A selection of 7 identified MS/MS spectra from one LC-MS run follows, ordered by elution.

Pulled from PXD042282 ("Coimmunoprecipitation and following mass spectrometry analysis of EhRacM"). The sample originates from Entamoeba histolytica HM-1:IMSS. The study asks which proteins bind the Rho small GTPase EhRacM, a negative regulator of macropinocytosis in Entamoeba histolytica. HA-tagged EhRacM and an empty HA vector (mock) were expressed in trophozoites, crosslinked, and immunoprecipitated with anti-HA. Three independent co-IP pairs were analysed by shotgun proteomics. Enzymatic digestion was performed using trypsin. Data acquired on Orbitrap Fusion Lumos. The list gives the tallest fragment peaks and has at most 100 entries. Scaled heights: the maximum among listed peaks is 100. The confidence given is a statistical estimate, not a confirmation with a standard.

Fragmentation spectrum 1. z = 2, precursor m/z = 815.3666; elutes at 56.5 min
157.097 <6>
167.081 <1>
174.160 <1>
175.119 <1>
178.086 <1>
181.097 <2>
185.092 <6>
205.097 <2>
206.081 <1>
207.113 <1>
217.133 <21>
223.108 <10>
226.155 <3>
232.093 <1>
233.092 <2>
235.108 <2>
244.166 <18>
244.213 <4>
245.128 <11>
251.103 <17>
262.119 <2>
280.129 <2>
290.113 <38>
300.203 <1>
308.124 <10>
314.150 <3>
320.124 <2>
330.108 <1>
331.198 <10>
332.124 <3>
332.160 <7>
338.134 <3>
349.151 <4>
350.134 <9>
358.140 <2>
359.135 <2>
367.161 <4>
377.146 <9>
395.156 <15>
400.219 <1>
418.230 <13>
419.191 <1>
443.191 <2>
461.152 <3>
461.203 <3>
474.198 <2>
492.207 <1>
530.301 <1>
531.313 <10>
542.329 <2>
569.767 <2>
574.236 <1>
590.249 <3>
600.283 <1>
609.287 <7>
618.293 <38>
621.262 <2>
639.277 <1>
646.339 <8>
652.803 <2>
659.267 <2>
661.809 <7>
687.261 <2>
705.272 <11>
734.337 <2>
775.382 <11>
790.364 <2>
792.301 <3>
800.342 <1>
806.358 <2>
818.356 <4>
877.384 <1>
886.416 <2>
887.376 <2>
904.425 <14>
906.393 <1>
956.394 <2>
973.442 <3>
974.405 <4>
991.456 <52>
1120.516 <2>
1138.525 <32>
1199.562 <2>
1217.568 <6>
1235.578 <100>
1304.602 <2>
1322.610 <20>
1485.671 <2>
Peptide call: GSYSPFSEEDISSPK
P(correct): 0.99
Chemical formula: C71H104N16O28
Explained intensity: 89%
Peaks accounted for:
mz,ion
244.166,y2
331.198,y3
418.230,y4
531.313,y5
646.339,y6
775.382,y7
904.425,y8
991.456,y9
1138.525,y10
569.767,y10²⁺
1235.578,y11
618.293,y11²⁺
1322.610,y12
661.809,y12²⁺
1485.671,y13
308.124,b3
395.156,b4
492.207,b5
639.277,b6
226.155,y2-H2O
400.219,y4-H2O
886.416,y8-H2O
973.442,y9-H2O
1120.516,y10-H2O
1217.568,y11-H2O
609.287,y11-H2O²⁺
1304.602,y12-H2O
652.803,y12-H2O²⁺
734.337,y13-H2O²⁺
290.113,b3-H2O
377.146,b4-H2O
474.198,b5-H2O
621.262,b6-H2O
280.129,a3
367.161,a4
806.358,parent-H2O²⁺
157.097,int SP-CO
167.081,int SP-H2O
185.092,int SP
207.113,int FS-CO
217.133,int PF-CO
223.108,int SY-CO
233.092,int SY-H2O
235.108,int FS
245.128,int PF
251.103,int SY
314.150,int SPF-H2O
320.124,int SYS-H2O
332.160,int SPF
338.134,int SYS
419.191,int SPFS
461.152,int SEED
461.203,int PFSE
590.249,int PFSEE
705.272,int PFSEED

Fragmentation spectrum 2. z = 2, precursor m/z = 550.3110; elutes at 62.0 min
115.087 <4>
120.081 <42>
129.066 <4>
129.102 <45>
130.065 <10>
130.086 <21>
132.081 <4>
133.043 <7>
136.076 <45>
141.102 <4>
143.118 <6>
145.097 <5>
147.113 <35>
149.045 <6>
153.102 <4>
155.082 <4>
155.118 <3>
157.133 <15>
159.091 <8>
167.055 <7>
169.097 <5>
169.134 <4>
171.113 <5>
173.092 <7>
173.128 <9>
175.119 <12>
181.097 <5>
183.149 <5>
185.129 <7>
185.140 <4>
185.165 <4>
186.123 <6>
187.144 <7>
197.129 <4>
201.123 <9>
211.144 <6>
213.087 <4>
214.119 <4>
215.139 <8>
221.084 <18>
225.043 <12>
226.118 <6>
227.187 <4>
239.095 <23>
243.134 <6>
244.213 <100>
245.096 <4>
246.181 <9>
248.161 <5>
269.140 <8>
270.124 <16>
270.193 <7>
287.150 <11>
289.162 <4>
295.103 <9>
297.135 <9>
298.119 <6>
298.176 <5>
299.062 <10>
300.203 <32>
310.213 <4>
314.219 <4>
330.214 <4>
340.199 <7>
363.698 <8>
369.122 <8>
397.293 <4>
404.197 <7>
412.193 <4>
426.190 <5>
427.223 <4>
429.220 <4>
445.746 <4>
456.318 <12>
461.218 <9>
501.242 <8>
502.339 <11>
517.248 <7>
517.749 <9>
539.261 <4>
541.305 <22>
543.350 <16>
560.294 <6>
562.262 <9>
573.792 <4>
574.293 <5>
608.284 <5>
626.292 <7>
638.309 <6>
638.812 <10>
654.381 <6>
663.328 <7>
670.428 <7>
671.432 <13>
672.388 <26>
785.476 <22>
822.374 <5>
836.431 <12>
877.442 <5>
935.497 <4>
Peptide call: QWIESPLVK
P(correct): 0.99
Chemical formula: C52H82N12O14
Explained intensity: 28%
Taxon: Entamoeba histolytica
Peaks accounted for:
mz,ion
147.113,y1
246.181,y2
456.318,y4
543.350,y5
672.388,y6
785.476,y7
129.102,y1-H2O
130.086,y1-NH3
654.381,y6-H2O
297.135,b2-H2O
298.119,b2-NH3
539.261,b4-H2O
626.292,b5-H2O
836.431,b7-H2O
935.497,b8-H2O
287.150,a2
541.305,parent-H2O²⁺
298.176,int SPL
310.213,int PLV
159.091,imm. W

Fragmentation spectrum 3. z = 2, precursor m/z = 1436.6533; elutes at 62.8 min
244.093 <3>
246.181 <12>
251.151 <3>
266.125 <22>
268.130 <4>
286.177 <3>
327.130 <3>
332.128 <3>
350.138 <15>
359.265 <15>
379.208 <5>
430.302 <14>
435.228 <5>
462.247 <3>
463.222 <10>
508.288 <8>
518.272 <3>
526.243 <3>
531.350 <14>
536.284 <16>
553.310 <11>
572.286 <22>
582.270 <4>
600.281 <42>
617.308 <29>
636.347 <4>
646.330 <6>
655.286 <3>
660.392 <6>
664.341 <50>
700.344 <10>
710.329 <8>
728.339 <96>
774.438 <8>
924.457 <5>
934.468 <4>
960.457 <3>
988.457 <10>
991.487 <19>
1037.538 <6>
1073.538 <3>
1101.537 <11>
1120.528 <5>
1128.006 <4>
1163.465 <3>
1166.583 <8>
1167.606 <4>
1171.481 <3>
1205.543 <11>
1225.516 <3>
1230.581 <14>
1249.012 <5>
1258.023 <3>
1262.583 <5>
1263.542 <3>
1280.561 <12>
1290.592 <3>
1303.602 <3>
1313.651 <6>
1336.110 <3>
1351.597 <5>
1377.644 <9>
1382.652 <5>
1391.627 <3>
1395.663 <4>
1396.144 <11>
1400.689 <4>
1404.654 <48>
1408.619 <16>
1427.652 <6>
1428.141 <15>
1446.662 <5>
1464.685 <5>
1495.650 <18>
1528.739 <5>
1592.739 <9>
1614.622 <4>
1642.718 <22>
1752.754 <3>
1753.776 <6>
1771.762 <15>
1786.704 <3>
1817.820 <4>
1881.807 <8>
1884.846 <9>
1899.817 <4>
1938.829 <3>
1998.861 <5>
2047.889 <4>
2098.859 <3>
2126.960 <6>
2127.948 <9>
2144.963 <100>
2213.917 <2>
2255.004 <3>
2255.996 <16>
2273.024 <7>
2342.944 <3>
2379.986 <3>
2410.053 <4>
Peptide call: TTM(ox)IHQPYLEFSGAC(cam)EGC(cam)NETALVK
P(correct): 0.99
Chemical formula: C122H190N32O42S3
Explained intensity: 84%
Taxon: Entamoeba histolytica
Peaks accounted for:
mz,ion
246.181,y2
359.265,y3
430.302,y4
531.350,y5
660.392,y6
774.438,y7
934.468,y8
991.487,y9
1120.528,y10
1280.561,y11
1351.597,y12
1408.619,y13
1495.650,y14
1642.718,y15
1771.762,y16
1884.846,y17
2144.963,y19
2273.024,y20
1205.543,y21²⁺
350.138,b3
463.222,b4
600.281,b5
728.339,b6
988.457,b8
1101.537,b9
1230.581,b10
1377.644,b11
1464.685,b12
1592.739,b14
1881.807,b16
1938.829,b17
2098.859,b18
1171.481,b20²⁺
1263.542,y11-NH3
2126.960,y19-H2O
2127.948,y19-NH3
2255.004,y20-H2O
2255.996,y20-NH3
1128.006,y20-H2O²⁺
332.128,b3-H2O
536.284,b5-CH4SO
582.270,b5-H2O
664.341,b6-CH4SO
710.329,b6-H2O
924.457,b8-CH4SO
1037.538,b9-CH4SO
1166.583,b10-CH4SO
1313.651,b11-CH4SO
1400.689,b12-CH4SO
1446.662,b12-H2O
1528.739,b14-CH4SO
1817.820,b16-CH4SO
1249.012,b22-NH3²⁺
435.228,a4
572.286,a5
700.344,a6
960.457,a8
1073.538,a9
1404.654,parent-CH4SO²⁺
1427.652,parent-H2O²⁺
1428.141,parent-NH3²⁺
244.093,int NE
251.151,int IH
266.125,int HQ
286.177,int TAL
379.208,int IHQ
526.243,int M(ox)IHQ

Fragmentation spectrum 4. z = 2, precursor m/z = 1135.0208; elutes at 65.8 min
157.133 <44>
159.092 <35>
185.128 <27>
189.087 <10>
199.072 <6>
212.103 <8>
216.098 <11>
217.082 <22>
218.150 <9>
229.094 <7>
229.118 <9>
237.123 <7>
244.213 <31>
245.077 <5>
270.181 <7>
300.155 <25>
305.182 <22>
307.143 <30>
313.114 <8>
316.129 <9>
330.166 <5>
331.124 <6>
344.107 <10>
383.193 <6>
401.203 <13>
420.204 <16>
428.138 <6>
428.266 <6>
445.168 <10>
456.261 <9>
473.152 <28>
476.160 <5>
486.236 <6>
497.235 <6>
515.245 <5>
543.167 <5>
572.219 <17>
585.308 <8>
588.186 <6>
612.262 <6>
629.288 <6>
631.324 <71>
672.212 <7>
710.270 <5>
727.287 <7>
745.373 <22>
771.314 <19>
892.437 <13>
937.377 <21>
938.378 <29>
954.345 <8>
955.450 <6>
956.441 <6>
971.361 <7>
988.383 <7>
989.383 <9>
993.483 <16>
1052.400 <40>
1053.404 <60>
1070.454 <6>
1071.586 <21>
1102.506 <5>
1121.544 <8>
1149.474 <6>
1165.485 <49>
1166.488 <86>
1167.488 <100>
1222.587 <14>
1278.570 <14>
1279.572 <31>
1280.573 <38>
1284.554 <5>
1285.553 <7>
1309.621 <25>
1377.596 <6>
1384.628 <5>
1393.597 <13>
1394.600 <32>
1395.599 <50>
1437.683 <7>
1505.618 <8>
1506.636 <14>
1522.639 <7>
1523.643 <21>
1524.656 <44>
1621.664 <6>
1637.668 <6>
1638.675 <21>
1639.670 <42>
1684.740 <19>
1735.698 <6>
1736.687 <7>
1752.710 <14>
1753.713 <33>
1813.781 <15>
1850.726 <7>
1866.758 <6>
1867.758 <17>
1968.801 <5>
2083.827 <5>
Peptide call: VGLWEC(cam)SQSTQTFNPNIC(cam)K
P(correct): 0.99
Chemical formula: C97H149N27O32S2
Explained intensity: 19%
Taxon: Entamoeba histolytica
Peaks accounted for:
mz,ion
307.143,y2
631.324,y5
745.373,y6
892.437,y7
993.483,y8
1121.544,y9
1222.587,y10
1309.621,y11
1437.683,y12
1684.740,y14
1813.781,y15
270.181,b3
456.261,b4
585.308,b5
1377.596,b12
428.266,a4
476.160,int WEC(cam)
486.236,int GLWE
159.092,imm. W

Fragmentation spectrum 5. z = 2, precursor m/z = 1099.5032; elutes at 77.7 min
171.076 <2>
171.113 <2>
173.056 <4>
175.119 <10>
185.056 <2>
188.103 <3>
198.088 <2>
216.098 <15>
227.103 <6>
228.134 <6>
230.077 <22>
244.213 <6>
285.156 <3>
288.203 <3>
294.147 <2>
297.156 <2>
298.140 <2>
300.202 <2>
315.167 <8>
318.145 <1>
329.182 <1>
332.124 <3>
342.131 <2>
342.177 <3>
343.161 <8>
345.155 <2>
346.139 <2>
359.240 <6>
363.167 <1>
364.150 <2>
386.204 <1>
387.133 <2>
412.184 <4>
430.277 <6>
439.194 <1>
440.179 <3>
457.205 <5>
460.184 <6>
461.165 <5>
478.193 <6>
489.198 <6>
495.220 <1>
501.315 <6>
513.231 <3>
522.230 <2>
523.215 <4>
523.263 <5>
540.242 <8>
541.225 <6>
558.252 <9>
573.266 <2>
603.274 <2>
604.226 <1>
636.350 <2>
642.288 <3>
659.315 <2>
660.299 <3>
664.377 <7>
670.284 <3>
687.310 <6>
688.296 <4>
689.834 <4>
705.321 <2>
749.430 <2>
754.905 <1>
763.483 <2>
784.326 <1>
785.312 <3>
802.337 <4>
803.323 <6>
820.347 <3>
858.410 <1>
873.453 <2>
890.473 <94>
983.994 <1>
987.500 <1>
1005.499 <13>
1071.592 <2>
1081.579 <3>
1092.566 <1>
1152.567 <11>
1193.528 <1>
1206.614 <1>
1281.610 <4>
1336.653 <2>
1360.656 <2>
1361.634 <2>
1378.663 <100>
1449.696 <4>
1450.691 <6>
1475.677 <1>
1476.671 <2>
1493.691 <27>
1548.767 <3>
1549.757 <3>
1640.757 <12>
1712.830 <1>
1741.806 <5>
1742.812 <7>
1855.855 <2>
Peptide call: DGGLNTFDPEFDPEYAAAIR
P(correct): 0.99
Chemical formula: C98H140N24O34
Explained intensity: 82%
Taxon: Entamoeba histolytica
Peaks accounted for:
mz,ion
175.119,y1
288.203,y2
359.240,y3
430.277,y4
501.315,y5
664.377,y6
890.473,y8
1005.499,y9
1152.567,y10
1281.610,y11
1378.663,y12
689.834,y12²⁺
1493.691,y13
1640.757,y14
1741.806,y15
1855.855,y16
173.056,b2
230.077,b3
343.161,b4
457.205,b5
558.252,b6
705.321,b7
820.347,b8
873.453,y8-NH3
1360.656,y12-H2O
1361.634,y12-NH3
1475.677,y13-H2O
1476.671,y13-NH3
439.194,b5-H2O
440.179,b5-NH3
540.242,b6-H2O
541.225,b6-NH3
687.310,b7-H2O
688.296,b7-NH3
802.337,b8-H2O
803.323,b8-NH3
315.167,a4
171.113,int GL
188.103,int NT-CO
198.088,int NT-H2O
216.098,int NT
227.103,int PE
228.134,int LN
285.156,int GLN
329.182,int LNT
342.131,int DPE
342.177,int GGLN
345.155,int NTF-H2O
346.139,int TFD-H2O
363.167,int NTF
364.150,int TFD
386.204,int GLNT
478.193,int NTFD
489.198,int FDPE
603.274,int PEYAAA
1742.812,y15 M+1

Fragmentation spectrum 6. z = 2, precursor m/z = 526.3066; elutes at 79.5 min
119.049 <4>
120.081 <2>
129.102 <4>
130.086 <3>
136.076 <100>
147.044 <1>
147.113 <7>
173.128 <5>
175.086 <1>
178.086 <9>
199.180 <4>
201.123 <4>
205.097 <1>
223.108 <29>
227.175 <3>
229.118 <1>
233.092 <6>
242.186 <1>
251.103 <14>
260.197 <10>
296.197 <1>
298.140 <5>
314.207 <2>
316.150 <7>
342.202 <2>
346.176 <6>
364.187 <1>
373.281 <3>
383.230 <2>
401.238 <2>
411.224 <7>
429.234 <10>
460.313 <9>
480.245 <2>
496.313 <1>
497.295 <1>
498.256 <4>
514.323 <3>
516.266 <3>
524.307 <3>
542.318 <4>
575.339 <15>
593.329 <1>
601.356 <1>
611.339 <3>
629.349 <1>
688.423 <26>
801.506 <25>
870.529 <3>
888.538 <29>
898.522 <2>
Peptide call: YSLLDSILK
P(correct): 0.99
Chemical formula: C49H82N10O15
Explained intensity: 85%
Taxon: Entamoeba histolytica
Peaks accounted for:
mz,ion
147.113,y1
260.197,y2
373.281,y3
460.313,y4
575.339,y5
688.423,y6
801.506,y7
888.538,y8
251.103,b2
364.187,b3
129.102,y1-H2O
130.086,y1-NH3
242.186,y2-H2O
870.529,y8-H2O
233.092,b2-H2O
346.176,b3-H2O
223.108,a2
173.128,int SL-CO
199.180,int LL-CO
201.123,int SL
227.175,int LL
229.118,int LD
296.197,int SLL-H2O
298.140,int LDS-H2O
314.207,int SLL
316.150,int LDS
342.202,int LLD
429.234,int SLLD
136.076,imm. Y

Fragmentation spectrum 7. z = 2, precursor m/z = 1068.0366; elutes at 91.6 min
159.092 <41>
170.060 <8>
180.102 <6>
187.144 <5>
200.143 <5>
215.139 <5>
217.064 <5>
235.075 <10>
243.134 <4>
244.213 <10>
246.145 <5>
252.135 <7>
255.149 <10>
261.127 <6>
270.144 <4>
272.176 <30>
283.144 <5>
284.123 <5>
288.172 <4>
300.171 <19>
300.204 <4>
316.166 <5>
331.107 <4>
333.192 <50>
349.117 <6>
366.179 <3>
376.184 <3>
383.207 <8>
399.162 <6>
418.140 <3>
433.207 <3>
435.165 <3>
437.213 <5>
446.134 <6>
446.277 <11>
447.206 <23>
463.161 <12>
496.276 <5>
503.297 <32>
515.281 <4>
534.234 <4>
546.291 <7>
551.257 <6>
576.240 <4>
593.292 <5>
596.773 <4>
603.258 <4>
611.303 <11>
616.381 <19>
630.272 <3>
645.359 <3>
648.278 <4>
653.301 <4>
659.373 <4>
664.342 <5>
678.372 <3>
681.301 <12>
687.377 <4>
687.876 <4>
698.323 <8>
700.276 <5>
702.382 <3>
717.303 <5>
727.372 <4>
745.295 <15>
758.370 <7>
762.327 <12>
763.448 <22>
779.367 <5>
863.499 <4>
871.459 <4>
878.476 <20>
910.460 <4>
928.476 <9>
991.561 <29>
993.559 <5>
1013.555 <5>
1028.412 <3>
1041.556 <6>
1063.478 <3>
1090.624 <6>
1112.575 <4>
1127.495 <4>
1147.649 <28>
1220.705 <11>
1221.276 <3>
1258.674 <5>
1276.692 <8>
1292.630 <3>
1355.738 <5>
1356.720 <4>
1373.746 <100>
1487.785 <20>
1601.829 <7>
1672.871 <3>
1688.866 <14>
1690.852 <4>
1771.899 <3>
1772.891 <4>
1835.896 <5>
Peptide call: WLM(ox)SNNPEGVLDFLGIWK
P(correct): 0.99
Chemical formula: C100H147N23O27S
Explained intensity: 70%
Taxon: Entamoeba histolytica
Peaks accounted for:
mz,ion
333.192,y2
446.277,y3
503.297,y4
616.381,y5
763.448,y6
878.476,y7
991.561,y8
1090.624,y9
1147.649,y10
1276.692,y11
1373.746,y12
687.377,y12²⁺
1487.785,y13
1601.829,y14
1688.866,y15
1835.896,y16
300.171,b2
447.206,b3
534.234,b4
648.278,b5
762.327,b6
316.166,y2-NH3
1258.674,y11-H2O
1355.738,y12-H2O
1356.720,y12-NH3
678.372,y12-H2O²⁺
1771.899,y16-CH4SO
383.207,b3-CH4SO
630.272,b5-H2O
698.323,b6-CH4SO
745.295,b6-NH3
1028.412,b9-NH3
272.176,a2
217.064,int M(ox)S-H2O
235.075,int M(ox)S
261.127,int LM(ox)
284.123,int PEG
331.107,int M(ox)SN-H2O
349.117,int M(ox)SN
376.184,int LDF
433.207,int DFLG
463.161,int M(ox)SNN
496.276,int PEGVL
611.303,int PEGVLD
159.092,imm. W
687.876,y12²⁺ M+1
1772.891,y16-CH4SO M+1